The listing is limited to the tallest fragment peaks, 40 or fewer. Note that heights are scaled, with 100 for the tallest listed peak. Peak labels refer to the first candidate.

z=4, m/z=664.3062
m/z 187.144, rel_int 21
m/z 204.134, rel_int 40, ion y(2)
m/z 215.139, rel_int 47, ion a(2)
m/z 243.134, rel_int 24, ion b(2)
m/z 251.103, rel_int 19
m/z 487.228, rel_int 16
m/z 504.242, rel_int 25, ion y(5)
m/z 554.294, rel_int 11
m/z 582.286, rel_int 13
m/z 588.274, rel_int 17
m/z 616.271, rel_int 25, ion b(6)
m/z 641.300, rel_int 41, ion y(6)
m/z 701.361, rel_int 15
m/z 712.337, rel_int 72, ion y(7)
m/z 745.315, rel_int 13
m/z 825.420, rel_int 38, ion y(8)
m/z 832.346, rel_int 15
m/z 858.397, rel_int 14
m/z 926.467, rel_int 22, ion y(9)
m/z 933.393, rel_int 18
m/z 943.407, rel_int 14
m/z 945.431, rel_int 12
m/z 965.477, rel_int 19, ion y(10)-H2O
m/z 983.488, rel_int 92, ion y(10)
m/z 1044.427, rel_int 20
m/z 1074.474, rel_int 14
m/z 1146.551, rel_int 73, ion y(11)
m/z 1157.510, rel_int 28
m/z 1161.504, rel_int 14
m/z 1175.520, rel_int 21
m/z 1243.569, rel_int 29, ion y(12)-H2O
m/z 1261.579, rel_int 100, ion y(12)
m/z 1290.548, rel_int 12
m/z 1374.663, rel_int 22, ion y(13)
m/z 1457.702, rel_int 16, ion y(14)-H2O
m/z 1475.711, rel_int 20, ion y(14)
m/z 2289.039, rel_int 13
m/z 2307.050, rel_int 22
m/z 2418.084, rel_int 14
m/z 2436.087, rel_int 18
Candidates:
* IEGAGM[Carbamidomethyl]AFESETIDYGTIAHNADGK, tentative
Measured neutral mass: 2653.196 Da

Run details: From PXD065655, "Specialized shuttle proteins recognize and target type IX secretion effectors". Derived from Flavobacterium johnsoniae. Experimental condition: strain: CJ1827 (streptomycin-resistant derivative of ATCC 17061); material: cell lysate; medium: Casitone Yeast Extract (CYE); extract: anti-GFP co-immunoprecipitation after DSSO cross-linking. The protease used was trypsin. MS instrument: Q Exactive Plus. These are deconvoluted peaks, so an ion of higher charge, the precursor included, can appear at its 1+ m/z.